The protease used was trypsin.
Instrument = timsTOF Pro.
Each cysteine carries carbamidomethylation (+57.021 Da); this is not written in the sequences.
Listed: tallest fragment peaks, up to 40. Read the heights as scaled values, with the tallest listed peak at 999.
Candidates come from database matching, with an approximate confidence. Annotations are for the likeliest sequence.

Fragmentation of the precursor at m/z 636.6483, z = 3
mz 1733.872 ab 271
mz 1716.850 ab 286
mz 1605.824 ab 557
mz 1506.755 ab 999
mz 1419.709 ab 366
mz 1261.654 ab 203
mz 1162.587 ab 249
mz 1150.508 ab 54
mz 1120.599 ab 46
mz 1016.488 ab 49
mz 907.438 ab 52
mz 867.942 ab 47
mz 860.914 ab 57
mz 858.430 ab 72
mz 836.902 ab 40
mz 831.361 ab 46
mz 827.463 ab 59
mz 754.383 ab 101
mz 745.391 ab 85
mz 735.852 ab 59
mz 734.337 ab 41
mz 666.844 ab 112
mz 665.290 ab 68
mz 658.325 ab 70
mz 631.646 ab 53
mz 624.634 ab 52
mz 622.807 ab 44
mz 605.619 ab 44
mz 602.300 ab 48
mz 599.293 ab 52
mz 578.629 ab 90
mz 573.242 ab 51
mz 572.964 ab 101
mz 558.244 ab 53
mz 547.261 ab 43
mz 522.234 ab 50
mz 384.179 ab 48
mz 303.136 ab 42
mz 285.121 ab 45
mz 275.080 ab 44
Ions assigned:
827.46	y7
1162.59	y10
1261.65	y11
666.84	y12^2+
1419.71	y13
1506.76	y14
1605.82	y15
1733.87	y16
578.63	y16^3+
622.81	y11-NH3^2+
658.33	y12-NH3^2+
1716.85	y16-NH3
858.43	y16-H2O^2+
285.12	b3-H2O
558.24	b6-H2O
Best match: SSQVSSAVGDYARENPLK
Reliability: fairly confident
Lower-ranked matches: none found
Modifications: none; Precursor error: -8.1 ppm; Backbone bonds with an ion: 8 of 17; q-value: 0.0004